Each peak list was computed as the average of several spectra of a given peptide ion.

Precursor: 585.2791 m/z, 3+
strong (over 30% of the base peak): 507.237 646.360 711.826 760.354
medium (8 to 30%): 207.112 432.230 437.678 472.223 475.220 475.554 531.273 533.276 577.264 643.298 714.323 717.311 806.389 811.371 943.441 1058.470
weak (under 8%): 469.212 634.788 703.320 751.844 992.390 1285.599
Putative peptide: SFPHNIDHC(cam)LTWAR
Conf.: 99%
Modifications: carbamidomethylation on C9
Monoisotopic mass: 1752.8155 Da
Share of listed intensity explained: 89%
Bond coverage: 9 of 13
Order not shown by the fragments: S1-F2, N5-I6, W12-R14
Labelled peaks:
207.112	a2
432.230	y3
469.212	b4
472.223	y7(2+)
507.237	y12(3+)
533.276	y4
577.264	y9-18(2+)
634.788	y10-17(2+)
643.298	y10(2+)
646.360	y5
703.320	y11-17(2+)
711.826	y11(2+)
714.323	int PHNIDH
751.844	y12-17(2+)
760.354	y12(2+)
806.389	y6
811.371	b7
943.441	y7
1058.470	y8
1285.599	y10

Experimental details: Species: Zea mays. Fragmentation mode: CID.